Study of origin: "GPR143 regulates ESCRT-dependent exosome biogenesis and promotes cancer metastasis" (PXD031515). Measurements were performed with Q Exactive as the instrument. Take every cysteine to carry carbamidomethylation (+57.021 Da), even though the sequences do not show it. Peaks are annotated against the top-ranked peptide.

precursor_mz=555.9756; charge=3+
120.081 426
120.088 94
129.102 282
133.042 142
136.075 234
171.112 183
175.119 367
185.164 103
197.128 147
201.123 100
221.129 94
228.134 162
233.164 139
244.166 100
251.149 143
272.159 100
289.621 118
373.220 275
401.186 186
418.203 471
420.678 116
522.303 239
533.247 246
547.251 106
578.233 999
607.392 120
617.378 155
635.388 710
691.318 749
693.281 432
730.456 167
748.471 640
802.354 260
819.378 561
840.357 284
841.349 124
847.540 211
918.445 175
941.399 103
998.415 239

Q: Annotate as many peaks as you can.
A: 175.12 [y1], 418.20 [y4], 578.23 [y5], 289.62 [y5²⁺], 691.32 [y6], 819.38 [y7], 918.45 [y8], 251.15 [b2], 522.30 [b5], 635.39 [b6], 748.47 [b7], 847.54 [b8], 802.35 [y7-NH3], 617.38 [b6-H2O], 730.46 [b7-H2O], 607.39 [a6], 171.11 [int GL], 228.13 [int VQ], 272.16 [int TGL], 133.04 [Imm-C(cam)]

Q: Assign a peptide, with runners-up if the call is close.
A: LHTGLLLVQLCGGER (prob. 0.99)

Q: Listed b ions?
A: b2, b5, b6, b7 and b8.

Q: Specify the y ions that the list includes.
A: y1, y4, y5, y6, y7 and y8.

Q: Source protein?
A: Dual E2 ubiquitin-conjugating enzyme/E3 ubiquitin-protein ligase BIRC6 (BIRC6, Q9NR09), residues 2076 to 2090.

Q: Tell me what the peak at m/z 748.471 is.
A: Peak at m/z 748.471, assigned b7: the first 7 residues (LHTGLLL), charge 1+.